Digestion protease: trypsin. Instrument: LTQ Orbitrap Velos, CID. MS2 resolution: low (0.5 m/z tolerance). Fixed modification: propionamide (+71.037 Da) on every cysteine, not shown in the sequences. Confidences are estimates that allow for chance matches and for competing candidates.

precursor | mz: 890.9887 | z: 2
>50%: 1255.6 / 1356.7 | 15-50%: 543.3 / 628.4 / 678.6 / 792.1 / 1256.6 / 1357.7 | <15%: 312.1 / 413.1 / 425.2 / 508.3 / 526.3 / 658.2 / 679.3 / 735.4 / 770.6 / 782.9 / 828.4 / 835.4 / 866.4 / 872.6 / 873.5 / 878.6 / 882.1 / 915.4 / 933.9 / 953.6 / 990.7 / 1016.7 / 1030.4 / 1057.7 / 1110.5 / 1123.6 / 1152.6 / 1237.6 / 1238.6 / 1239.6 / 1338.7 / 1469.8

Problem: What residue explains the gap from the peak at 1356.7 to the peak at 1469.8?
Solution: The match is leucine or isoleucine (L/I): gap 113.1, residue mass 113.1.

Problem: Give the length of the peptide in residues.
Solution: 17 residues in total.

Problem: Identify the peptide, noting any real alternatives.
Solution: VVLITPQDSGIDPDLAK
Est. probability: 99%

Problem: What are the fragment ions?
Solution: b3 (312.1), b4 (425.2), b5-18 (508.3), b5 (526.3), y5 (543.3), y12^2 (628.4), y6 (658.2), y13^2 (678.6), y14^2 (735.4), y15-18^2 (782.9), y15^2 (792.1), y8 (828.4), b8 (866.4), p-18^2 (882.1), y9 (915.4), b9 (953.6), y10 (1030.4), b11 (1123.6), y12-18 (1237.6), b12 (1238.6), b12+i (1239.6), y12 (1255.6), y12+i (1256.6), y13-18 (1338.7), y13 (1356.7), y13+i (1357.7), y14 (1469.8)